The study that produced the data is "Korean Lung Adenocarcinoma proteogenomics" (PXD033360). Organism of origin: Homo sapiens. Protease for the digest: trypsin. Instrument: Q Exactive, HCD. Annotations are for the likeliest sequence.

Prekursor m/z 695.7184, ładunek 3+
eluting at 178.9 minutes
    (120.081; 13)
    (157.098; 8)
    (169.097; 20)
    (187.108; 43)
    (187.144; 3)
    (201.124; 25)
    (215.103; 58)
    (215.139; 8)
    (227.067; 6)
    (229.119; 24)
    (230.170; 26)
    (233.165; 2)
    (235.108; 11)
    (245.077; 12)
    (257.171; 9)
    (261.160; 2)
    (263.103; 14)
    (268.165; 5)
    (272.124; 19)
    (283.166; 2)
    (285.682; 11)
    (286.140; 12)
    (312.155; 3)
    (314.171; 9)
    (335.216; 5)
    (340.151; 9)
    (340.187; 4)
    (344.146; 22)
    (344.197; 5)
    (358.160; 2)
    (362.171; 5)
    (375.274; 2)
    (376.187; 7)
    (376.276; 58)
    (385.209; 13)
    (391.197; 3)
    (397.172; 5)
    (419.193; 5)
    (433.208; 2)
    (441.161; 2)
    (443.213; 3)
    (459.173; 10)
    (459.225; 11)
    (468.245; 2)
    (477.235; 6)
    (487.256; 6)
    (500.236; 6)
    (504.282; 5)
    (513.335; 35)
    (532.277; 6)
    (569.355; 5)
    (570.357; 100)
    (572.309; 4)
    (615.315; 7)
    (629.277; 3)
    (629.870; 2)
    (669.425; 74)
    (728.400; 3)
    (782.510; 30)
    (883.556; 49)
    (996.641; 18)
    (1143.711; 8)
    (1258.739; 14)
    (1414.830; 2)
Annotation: 376.276 = y1 | 513.335 = y2 | 257.171 = y2++ | 570.357 = y3 | 285.682 = y3++ | 669.425 = y4 | 335.216 = y4++ | 782.510 = y5 | 883.556 = y6 | 996.641 = y7 | 1143.711 = y8 | 1258.739 = y9 | 629.870 = y9++ | 1414.830 = y11 | 215.103 = b2 | 314.171 = b3 | 443.213 = b4 | 187.108 = a2 | 157.098 = internal-GV | 187.144 = internal-LT-CO | 201.124 = internal-VE-CO | 215.139 = internal-LT | 227.067 = internal-ED-H2O | 229.119 = internal-VE | 233.165 = internal-FL-CO | 235.108 = internal-DF-CO | 245.077 = internal-ED | 261.160 = internal-FL | 263.103 = internal-DF | 272.124 = internal-GVD | 286.140 = internal-DLG | 340.151 = internal-EDL-H2O | 344.146 = internal-DVE | 358.160 = internal-EDL | 362.171 = internal-VDF | 376.187 = internal-DFL | 385.209 = internal-DLGV | 419.193 = internal-GVDF | 459.173 = internal-DVED | 477.235 = internal-DFLT | 120.081 = imm(F) | 230.170 = cleaved tag
Peptide candidates:
1) VDVEDLGVDFLTIVGHK(+229.16) - 99%
Elemental formula: C92[13C]4H154N21[15N]O29
Calculated mass: 2084.1357 Da
Share of listed intensity explained: 88%
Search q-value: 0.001
From protein: Selenocysteine lyase (SCLY, Q96I15)
Position in protein: 243-259
Organism: Homo sapiens